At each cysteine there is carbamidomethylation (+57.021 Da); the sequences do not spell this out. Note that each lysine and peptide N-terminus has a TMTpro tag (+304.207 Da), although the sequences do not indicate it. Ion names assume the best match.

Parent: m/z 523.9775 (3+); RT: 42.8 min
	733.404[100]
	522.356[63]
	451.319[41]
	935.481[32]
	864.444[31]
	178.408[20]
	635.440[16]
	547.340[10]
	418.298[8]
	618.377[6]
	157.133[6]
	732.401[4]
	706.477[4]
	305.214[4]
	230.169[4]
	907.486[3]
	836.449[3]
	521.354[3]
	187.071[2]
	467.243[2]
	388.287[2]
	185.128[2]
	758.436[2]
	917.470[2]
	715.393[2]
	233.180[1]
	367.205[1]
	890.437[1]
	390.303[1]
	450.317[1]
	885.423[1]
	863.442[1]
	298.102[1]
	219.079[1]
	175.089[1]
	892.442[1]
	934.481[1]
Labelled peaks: AL-CO internal (157.13), AL internal (185.13), AD internal (187.07), whole tag (305.21), a1 (390.30), b1 (418.30), y1 (451.32), y2 (522.36), b2 (547.34), b3 (618.38), y3 (635.44), y4 (706.48), b4-H2O (715.39), b4 (733.40), a5 (836.45), b5 (864.44), a6 (907.49), b6-H2O (917.47), b6 (935.48)
Match: LEADMALAK
Assignment confidence: firm, 99%
Mods: only the fixed ones | Monoisotopic mass: 1568.9093 Da | Error: +0.9 ppm | Backbone bonds with an ion: 8 of 8 | Taxon: Homo sapiens | Order taken from the database: none

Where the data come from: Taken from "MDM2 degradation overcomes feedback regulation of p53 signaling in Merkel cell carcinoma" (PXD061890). Source organism: Homo sapiens. Enzyme used for proteolysis: trypsin. Fragment spectra were generated by HCD and measured on Orbitrap Fusion Lumos.